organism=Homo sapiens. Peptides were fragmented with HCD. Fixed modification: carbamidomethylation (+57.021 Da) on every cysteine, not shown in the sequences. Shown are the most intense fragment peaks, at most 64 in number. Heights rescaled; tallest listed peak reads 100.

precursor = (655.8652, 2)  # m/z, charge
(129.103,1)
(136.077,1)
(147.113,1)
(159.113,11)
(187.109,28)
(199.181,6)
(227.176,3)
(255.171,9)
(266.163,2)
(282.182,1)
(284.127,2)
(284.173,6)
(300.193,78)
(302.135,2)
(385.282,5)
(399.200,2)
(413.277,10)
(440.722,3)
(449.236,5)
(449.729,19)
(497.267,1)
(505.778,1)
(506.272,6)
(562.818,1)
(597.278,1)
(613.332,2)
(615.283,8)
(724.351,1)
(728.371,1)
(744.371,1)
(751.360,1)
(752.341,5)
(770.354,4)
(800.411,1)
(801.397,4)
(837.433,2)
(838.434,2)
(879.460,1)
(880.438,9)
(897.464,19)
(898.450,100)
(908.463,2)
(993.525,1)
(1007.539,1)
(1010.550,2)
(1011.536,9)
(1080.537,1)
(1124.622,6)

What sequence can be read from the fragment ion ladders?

A precursor at m/z 655.8652 with charge 2+ means a neutral mass of 1309.716 Da.

y series | from C-terminus | start H2O + H+ (19.018):
y1 147.113: +128.095 = K
y2 284.173: +137.060 = H
y3 399.200: +115.027 = maybe D
y5 613.332: +214.132 = tentatively L/I + T, order unknown
y6 744.371: +131.039 = M
y7 801.397: +57.026 = G
y8 898.450: +97.053 = P
y9 1011.536: +113.086 = L/I
y10 1124.622: +113.086 = L/I
From the end of the y ladder to the whole peptide (MH+): 186.10 = tentatively S + V, order unknown

From a start of one proton (1.007), the b ions read from the N-terminal end:
b2 187.109: +186.102 = tentatively S + V, order unknown
b3 300.193: +113.084 = L/I
b4 413.277: +113.084 = L/I

These singly charged ions give only part of the sequence: [gap 186.102]LLPGM[gap 214.132][gap 115.027]HK. Any L could be I.

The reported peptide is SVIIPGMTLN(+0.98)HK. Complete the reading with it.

186.102 Da is SV, whose residues add up to 186.100.
214.132 Da is TL, whose residues add up to 214.132.
115.027 Da is N(+0.98), whose residues add up to 115.027.
The whole peptide comes to 1309.706 Da, against 1309.716 measured.

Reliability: almost certain, 99%
Labelled peaks: y1 (147.113), y2 (284.173), y3 (399.200), y5 (613.332), y6 (744.371), y7 (801.397), y8 (898.450), y8^2 (449.729), y9 (1011.536), y9^2 (506.272), y10 (1124.622), y10^2 (562.818), b2 (187.109), b3 (300.193), b4 (413.277), y1-18 (129.103), y2-18 (266.163), y8-18 (880.438), y8-18^2 (440.722), y9-18 (993.525), y9-18^2 (497.267), b3-18 (282.182), a2 (159.113), a4 (385.282), internal-II-28 (199.181), internal-II (227.176), internal-PGMTLN(+0.98) (615.283)